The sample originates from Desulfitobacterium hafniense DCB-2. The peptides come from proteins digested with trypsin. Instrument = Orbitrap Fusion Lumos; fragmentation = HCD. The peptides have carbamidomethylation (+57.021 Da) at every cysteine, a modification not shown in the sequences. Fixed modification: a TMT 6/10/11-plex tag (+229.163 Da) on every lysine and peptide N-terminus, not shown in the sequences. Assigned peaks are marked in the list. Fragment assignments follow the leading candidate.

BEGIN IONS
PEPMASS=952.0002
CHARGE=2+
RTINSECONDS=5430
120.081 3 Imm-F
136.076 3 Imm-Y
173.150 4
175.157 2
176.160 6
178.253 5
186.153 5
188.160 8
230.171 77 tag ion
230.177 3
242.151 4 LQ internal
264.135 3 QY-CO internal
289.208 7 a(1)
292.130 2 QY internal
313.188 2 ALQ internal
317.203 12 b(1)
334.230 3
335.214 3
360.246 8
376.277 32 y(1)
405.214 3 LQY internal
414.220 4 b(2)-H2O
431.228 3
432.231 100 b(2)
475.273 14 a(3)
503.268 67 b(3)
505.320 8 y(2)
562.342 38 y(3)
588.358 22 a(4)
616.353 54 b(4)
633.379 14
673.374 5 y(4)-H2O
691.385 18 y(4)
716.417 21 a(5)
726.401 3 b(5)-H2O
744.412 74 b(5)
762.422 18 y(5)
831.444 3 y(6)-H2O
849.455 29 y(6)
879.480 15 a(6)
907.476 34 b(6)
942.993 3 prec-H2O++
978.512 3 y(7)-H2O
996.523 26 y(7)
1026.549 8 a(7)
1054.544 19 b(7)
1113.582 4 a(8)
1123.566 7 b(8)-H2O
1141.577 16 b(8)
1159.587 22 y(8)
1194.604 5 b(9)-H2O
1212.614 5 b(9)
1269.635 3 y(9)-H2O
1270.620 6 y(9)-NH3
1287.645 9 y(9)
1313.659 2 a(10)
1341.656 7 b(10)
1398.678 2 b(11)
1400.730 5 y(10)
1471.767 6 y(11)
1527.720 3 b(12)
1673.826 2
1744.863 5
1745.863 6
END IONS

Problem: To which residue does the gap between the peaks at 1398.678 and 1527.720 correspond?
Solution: That is a gap of 129.042, so it matches glutamate (E) (residue mass 129.043).

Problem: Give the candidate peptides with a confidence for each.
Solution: SDALQYFSAEGEK
Certainty: high

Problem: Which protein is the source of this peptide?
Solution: Threonine--tRNA ligase (thrS, B8FZH0), residues 143 to 155.